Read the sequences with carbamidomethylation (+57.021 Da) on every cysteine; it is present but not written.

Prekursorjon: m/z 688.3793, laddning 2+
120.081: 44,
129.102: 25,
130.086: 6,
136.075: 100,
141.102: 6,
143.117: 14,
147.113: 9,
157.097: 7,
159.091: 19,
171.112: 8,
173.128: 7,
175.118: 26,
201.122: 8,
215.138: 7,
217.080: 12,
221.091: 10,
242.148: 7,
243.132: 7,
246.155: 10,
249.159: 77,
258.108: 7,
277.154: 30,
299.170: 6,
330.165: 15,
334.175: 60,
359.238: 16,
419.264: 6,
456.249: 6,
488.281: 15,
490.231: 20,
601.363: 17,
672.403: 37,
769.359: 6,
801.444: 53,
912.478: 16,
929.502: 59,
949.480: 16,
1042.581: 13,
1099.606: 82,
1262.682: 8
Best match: LYGLQEALEIAR
P(correct): 99%
Could also be: n/a
Mods: none; Calculated monoisotopic mass: 1374.7507 Da; Precursor mass error: -4.8 ppm; Matched intensity: 76%; Backbone bonds with an ion: 10 of 11; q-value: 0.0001; Observed mass: 1374.744 Da
Fragment assignments:
120.081: 44 (none),
129.102: 25 (none),
130.086: 6 (none),
136.075: 100 (immonium Y),
141.102: 6 (none),
143.117: 14 (GL-CO internal),
147.113: 9 (none),
157.097: 7 (none),
159.091: 19 (none),
171.112: 8 (GL internal),
173.128: 7 (none),
175.118: 26 (y1),
201.122: 8 (none),
215.138: 7 (LE-CO internal),
217.080: 12 (none),
221.091: 10 (YG internal),
242.148: 7 (LQ internal),
243.132: 7 (LE internal),
246.155: 10 (y2),
249.159: 77 (a2),
258.108: 7 (QE internal),
277.154: 30 (b2),
299.170: 6 (GLQ internal),
330.165: 15 (none),
334.175: 60 (b3),
359.238: 16 (y3),
419.264: 6 (none),
456.249: 6 (y8-H2O²⁺),
488.281: 15 (y4),
490.231: 20 (none),
601.363: 17 (y5),
672.403: 37 (y6),
769.359: 6 (none),
801.444: 53 (y7),
912.478: 16 (y8-NH3),
929.502: 59 (y8),
949.480: 16 (none),
1042.581: 13 (y9),
1099.606: 82 (y10),
1262.682: 8 (none)

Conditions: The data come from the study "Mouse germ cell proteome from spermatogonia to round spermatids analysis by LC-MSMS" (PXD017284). Species sampled: Mus musculus. Recorded for this sample: material: male germ cells; fraction: fraction 3. The peptides result from digestion with trypsin. Instrument = Q Exactive HF; fragmentation = HCD.